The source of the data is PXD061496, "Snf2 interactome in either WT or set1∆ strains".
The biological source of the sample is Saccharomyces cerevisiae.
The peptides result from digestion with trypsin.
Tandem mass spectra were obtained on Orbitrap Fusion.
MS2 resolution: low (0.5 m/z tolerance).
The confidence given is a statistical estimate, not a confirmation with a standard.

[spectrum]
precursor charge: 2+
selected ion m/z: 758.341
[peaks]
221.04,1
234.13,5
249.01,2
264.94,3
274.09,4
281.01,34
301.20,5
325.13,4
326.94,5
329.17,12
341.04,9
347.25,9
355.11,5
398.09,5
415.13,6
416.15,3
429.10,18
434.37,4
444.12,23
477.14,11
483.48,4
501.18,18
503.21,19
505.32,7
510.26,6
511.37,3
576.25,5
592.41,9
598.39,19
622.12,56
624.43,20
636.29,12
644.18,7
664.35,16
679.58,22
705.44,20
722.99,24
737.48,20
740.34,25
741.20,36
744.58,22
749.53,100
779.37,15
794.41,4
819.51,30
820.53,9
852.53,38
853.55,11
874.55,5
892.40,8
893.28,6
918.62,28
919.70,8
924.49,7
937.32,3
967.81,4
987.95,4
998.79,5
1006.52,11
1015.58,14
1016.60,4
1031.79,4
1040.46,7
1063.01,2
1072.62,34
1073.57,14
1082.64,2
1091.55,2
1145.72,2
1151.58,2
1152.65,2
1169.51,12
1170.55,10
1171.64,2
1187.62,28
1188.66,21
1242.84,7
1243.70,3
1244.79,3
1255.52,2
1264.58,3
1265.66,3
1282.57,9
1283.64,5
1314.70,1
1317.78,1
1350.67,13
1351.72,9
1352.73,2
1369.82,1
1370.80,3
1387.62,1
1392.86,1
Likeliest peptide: DTHM[+15.9949]YDFVGSISK
Match probability: 95%
Share of listed intensity explained: 29%
Cleavages seen: 6 of 12
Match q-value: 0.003
Species: Saccharomyces cerevisiae
Observed mass: 1514.667 Da
Order not shown by the fragments: D1-M4, F7-G9, S12-K13
Fragment annotation: 234.13 (y2+), 347.25 (y3+), 434.37 (y4+), 501.18 (b4+), 636.29 (a5+), 664.35 (b5+), 737.48 (y7+), 749.53 (p-H2O++), 779.37 (b6+), 852.53 (y8+), 853.55 (y8+ 13C), 1015.58 (y9+), 1016.60 (y9+ 13C), 1082.64 (b9+), 1151.58 (b10-H2O+), 1169.51 (b10+), 1170.55 (b10+ 13C), 1264.58 (b11-H2O+), 1282.57 (b11+), 1283.64 (b11+ 13C)